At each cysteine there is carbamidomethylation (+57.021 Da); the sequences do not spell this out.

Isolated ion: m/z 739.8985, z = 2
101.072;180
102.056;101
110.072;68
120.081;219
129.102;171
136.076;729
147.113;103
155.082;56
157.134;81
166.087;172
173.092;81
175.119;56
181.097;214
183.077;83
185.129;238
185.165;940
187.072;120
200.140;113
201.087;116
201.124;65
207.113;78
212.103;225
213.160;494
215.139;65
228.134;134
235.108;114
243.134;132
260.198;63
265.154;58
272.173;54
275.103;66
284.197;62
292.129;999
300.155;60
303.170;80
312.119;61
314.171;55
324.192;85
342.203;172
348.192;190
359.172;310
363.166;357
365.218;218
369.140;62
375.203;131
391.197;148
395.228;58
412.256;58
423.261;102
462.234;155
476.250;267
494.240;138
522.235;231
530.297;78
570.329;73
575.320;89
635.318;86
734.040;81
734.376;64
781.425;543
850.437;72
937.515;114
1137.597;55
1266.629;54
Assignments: [(147.113, "y1"), (260.198, "y2"), (423.261, "y3"), (570.329, "y4"), (781.425, "y6"), (937.515, "y8"), (1137.597, "y10"), (1266.629, "y11"), (213.160, "b2"), (342.203, "b3"), (129.102, "y1-H2O"), (324.192, "b3-H2O"), (395.228, "b4-H2O"), (185.165, "a2"), (314.171, "IEA internal"), (359.172, "PNF internal"), (522.235, "PNFY internal"), (635.318, "PNFYI internal"), (102.056, "imm. E"), (120.081, "imm. F"), (136.076, "imm. Y")]
Rank 1: VIEAEGVPNFYIK [99%]
Formula: C70H107N15O20 | Calculated mass: 1477.7817 Da | Explained intensity: 44% | Backbone bonds with an ion: 8 of 12 | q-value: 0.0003 | Precursor neutral mass: 1477.782 Da

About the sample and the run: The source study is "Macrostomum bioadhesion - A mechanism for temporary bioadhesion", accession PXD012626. organism=Macrostomum lignano. Recorded for this sample: strain: DV1. Digest: trypsin. Fragmentation was carried out by HCD, with Q Exactive as the instrument.